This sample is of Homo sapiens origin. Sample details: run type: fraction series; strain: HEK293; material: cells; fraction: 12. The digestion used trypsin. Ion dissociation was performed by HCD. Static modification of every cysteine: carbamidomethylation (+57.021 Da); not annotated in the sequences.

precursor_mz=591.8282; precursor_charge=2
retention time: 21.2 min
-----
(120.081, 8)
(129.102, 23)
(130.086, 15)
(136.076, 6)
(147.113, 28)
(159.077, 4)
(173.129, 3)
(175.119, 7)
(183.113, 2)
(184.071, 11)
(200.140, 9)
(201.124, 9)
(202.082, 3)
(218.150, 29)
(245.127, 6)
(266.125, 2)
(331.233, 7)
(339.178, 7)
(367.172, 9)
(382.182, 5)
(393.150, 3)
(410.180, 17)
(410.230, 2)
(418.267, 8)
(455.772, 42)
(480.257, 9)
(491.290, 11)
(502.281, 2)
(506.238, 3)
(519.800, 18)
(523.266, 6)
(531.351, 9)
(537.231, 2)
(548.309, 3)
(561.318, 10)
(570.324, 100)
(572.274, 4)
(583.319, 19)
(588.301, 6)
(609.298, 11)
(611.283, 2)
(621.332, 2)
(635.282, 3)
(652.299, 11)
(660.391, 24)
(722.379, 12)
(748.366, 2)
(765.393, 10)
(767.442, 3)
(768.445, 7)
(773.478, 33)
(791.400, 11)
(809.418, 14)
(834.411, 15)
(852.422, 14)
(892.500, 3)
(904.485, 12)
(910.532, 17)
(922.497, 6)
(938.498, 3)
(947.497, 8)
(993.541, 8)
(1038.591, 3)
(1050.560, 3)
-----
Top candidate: (carb)-TGAHLELSLAK, secure
Modifications: carbamylation on the N-terminus; Chemical formula: C51H87N15O17; Matched intensity: 58%; Bond coverage: 10 of 10; From protein: Vigilin (HDLBP, Q00341); Position in protein: 111-121; Species: Homo sapiens; Residues whose order the peaks leave open: none
Peak labels: 147.11 [y1], 218.15 [y2], 331.23 [y3], 418.27 [y4], 531.35 [y5], 660.39 [y6], 773.48 [y7], 910.53 [y8], 455.77 [y8^2], 491.29 [y9^2], 1038.59 [y10], 519.80 [y10^2], 202.08 [b2], 410.18 [b4], 523.27 [b5], 652.30 [b6], 765.39 [b7], 852.42 [b8], 129.10 [y1-H2O], 130.09 [y1-NH3], 200.14 [y2-H2O], 201.12 [y2-NH3], 184.07 [b2-H2O], 834.41 [b8-H2O], 947.50 [b9-H2O], 245.13 [a3], 382.18 [a4], 583.32 [parent-NH3^2], 266.13 [int GAH]